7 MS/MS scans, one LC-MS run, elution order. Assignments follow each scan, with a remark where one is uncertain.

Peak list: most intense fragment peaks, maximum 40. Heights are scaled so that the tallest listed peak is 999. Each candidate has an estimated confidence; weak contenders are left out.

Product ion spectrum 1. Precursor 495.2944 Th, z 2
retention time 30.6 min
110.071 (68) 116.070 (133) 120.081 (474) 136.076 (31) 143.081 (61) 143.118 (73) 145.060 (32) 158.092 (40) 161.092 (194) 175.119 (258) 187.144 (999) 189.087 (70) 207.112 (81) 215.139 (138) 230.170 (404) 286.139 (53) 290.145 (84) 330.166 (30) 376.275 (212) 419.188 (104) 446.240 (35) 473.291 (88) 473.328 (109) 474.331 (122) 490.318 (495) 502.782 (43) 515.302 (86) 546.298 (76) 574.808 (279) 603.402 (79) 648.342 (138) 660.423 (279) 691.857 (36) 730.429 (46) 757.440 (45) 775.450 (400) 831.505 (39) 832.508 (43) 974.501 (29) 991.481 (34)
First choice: TLDGLNK(tmt) - near certain
Annotation:
ion	m/z
a2	187.144
b2	215.139
cleaved tag	230.170
internal LDG	286.139
b3	330.166
y1	376.275
y2-NH3	473.291
y2	490.318
y3	603.402
y4	660.423
y5-H2O	757.440
y5	775.450

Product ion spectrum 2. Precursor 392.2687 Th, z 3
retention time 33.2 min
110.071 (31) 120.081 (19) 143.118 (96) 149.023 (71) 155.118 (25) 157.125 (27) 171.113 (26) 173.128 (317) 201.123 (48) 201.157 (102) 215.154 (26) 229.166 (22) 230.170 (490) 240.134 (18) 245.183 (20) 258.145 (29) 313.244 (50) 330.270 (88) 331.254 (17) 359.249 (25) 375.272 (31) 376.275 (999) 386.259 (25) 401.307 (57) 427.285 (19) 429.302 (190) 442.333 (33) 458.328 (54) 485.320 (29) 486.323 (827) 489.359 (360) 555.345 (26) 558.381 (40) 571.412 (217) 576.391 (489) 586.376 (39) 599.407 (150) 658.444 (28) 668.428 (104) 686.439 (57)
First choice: K(tmt)AGLSLK(tmt) - likely or (tmt)-KAGLSLK(tmt) - long shot
The site of the modification is ambiguous.
Annotation (top candidate):
ion	m/z
internal GL-CO	143.118
internal GL	171.113
internal LS-CO	173.128
internal LS	201.123
b2++	215.154
cleaved tag	230.170
internal GLS-H2O	240.134
y2++	245.183
internal GLS	258.145
a1	330.270
y1-NH3	359.249
y1	376.275
a2	401.307
b2	429.302
a3	458.328
b3	486.323
y2	489.359
y3-H2O	558.381
a4	571.412
y3	576.391
b4	599.407
a5	658.444
b5-H2O	668.428
b5	686.439

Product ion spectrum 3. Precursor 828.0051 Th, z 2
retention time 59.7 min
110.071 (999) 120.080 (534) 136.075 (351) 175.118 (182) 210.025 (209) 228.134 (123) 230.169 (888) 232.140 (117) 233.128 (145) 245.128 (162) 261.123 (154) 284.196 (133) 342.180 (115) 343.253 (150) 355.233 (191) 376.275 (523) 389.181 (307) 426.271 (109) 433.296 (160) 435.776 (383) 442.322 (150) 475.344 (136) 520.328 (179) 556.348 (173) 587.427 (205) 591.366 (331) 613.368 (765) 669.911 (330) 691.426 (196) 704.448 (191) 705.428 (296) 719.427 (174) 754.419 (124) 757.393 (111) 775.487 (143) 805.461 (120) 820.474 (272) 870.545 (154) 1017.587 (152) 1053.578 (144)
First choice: VAIAVAINQAIASGK(tmt) - near certain
Annotation:
ion	m/z
cleaved tag	230.169
b3	284.196
b4	355.233
y1	376.275
y2	433.296
y3	520.328
y4	591.366
y5	704.448
y6	775.487
y8	1017.587

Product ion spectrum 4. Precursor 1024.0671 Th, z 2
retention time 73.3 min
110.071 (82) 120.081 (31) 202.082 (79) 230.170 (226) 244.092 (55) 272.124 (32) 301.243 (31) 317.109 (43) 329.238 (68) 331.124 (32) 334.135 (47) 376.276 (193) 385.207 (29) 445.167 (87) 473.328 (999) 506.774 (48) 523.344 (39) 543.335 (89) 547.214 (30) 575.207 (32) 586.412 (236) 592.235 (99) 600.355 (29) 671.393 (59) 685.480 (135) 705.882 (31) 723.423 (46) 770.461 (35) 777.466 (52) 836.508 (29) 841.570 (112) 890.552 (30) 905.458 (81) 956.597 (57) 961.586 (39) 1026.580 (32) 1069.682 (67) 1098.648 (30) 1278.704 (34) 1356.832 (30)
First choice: NSDQFVTSVLDGVVLPK(tmt) - near certain
Annotation:
ion	m/z
imm. F	120.081
b2	202.082
cleaved tag	230.170
internal DQ	244.092
internal DGV	272.124
b3	317.109
internal SDQ	331.124
y1	376.276
internal VLDG	385.207
b4	445.167
y2	473.328
b5-NH3	575.207
y3	586.412
b5	592.235
y4	685.480
y6	841.570
y7	956.597
y8	1069.682
y11	1356.832

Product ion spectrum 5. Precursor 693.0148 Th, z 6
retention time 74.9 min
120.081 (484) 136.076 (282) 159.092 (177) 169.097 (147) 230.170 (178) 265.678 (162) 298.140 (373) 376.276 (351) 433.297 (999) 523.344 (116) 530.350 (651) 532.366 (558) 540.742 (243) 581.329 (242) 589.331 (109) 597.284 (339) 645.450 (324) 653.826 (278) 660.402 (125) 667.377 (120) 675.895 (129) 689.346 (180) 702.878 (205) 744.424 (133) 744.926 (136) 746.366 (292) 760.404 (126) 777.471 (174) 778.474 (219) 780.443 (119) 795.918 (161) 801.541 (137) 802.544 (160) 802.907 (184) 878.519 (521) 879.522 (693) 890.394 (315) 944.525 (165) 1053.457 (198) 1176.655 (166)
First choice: (tmt)-GFFLGC(cam)GFNSAGM(ox)MLGGGC(cam)GQELAHWIVHGRPEK(tmt) with an M+1 precursor - long shot or (tmt)-GFFLGC(cam)GFNSAGMM(ox)LGGGC(cam)GQELAHWIVHGRPEK(tmt) with an M+1 precursor - long shot
The site of the modification is ambiguous.
Annotation (top candidate):
ion	m/z
imm. F	120.081
imm. W	159.092
cleaved tag	230.170
y1	376.276
b3	581.329
y9-NH3++	667.377
y9++	675.895
y10++	744.424
y10++ 13C	744.926

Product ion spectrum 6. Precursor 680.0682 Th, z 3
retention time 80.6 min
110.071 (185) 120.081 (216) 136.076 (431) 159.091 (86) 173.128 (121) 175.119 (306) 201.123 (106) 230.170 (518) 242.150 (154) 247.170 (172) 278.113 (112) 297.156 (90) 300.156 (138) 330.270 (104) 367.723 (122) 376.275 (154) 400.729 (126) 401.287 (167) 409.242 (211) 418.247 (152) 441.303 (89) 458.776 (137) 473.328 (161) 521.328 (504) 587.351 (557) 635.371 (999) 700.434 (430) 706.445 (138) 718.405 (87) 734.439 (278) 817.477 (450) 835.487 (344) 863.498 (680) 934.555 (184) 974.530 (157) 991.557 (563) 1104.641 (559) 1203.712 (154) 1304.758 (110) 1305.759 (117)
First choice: K(tmt)YNVTVIQYIGELLR - near certain
Annotation:
ion	m/z
imm. Y	136.076
internal VT-CO	173.128
y1	175.119
internal VT	201.123
cleaved tag	230.170
internal IQ	242.150
internal YN	278.113
internal IGE	300.156
a1	330.270
b4++	367.723
y3	401.287
b5-H2O++	409.242
b5++	418.247
b6-H2O++	458.776
b2	521.328
y5	587.351
b3	635.371
y6	700.434
a4	706.445
b4	734.439
b5-H2O	817.477
b5	835.487
y7	863.498
b6	934.555
y8-NH3	974.530
y8	991.557
y9	1104.641
y10	1203.712
y11	1304.758
y11 13C	1305.759

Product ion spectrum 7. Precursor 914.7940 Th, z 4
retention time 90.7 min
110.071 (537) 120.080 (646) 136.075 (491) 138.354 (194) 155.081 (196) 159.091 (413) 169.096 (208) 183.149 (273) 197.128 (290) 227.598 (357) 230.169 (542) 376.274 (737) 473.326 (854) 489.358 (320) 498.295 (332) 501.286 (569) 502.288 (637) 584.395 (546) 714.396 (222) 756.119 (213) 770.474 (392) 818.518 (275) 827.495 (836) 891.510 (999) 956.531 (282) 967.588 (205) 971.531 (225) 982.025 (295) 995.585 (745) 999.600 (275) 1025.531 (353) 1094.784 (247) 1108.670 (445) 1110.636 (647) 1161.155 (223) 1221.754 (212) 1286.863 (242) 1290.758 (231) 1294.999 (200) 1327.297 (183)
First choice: (tmt)-QLLWGPALLITPVLEPGK(tmt)TEVTGYFPK(tmt) with an M+1 precursor - very likely
Annotation:
ion	m/z
imm. F	120.080
imm. Y	136.075
internal GP	155.081
imm. W	159.091
internal PA	169.096
internal PV	197.128
cleaved tag	230.169
y1	376.274
y2	473.326
b3	584.395
b4	770.474
b5	827.495
y12++	891.510
a7	967.588
b7	995.585
b8	1108.670
y16++	1110.636
y17++	1161.155
b9	1221.754

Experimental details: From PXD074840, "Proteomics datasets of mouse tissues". Taxonomy: Mus musculus. Sample details: strain: C57BL/6N; sex: male and female mixed in TMT set. Enzyme: trypsin. Measured on Orbitrap Exploris 240 (HCD).